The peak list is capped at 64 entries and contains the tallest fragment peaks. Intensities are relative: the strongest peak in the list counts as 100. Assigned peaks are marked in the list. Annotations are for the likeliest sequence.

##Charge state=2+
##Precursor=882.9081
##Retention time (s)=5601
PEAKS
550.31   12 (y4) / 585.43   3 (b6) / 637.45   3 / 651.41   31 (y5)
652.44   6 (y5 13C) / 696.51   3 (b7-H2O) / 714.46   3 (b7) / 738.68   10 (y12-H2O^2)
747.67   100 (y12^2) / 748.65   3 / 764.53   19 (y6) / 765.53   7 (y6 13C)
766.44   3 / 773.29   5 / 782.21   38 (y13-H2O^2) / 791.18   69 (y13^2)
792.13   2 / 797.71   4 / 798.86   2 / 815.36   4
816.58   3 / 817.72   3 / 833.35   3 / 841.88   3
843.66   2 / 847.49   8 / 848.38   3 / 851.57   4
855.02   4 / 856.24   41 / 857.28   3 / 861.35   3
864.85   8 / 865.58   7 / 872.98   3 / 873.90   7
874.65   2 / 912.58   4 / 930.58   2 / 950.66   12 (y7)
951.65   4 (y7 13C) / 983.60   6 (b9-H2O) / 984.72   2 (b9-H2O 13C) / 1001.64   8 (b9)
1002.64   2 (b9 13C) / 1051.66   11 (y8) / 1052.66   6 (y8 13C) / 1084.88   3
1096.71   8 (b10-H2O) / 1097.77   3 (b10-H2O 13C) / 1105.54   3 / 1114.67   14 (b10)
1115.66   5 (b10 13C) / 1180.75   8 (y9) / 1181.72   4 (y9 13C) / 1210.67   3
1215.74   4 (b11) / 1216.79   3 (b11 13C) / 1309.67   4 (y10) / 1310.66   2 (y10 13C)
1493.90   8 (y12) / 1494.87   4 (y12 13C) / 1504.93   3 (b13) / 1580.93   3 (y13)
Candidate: LASPSEETWITC[Propionamide]DNK
Estimated confidence: moderate

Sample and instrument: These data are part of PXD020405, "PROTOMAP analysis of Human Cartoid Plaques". Sample from Homo sapiens. The sample: material: carotid atherosclerotic plaque tissue; clinical group: carotid atherosclerosis; method: SDS-PAGE in-gel tryptic digest, label-free LC-MS/MS; fraction: gel band 3. The sample was digested using trypsin. Ions fragmented via CID. Fragment m/z values are accurate only to about 0.5.